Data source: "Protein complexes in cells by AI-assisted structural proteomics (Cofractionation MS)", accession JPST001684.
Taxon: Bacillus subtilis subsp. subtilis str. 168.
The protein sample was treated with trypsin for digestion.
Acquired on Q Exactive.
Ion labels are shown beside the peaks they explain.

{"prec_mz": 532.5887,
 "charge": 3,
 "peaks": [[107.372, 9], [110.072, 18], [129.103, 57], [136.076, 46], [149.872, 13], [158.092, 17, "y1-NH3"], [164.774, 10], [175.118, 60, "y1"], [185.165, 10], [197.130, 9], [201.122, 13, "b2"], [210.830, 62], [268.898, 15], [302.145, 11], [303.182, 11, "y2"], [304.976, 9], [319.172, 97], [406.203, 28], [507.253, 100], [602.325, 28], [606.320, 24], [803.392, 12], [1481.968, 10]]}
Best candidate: SISEMLERTMDQR (0.90)
Modifications: none
Molecular formula: C63H110N20O24S2
Precursor error: -0.0 ppm
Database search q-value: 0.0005
From protein: Stage V sporulation protein T (spoVT, P37554)
Organism: Bacillus subtilis
Order not fixed by the main ion series: S1-I2, S3-D11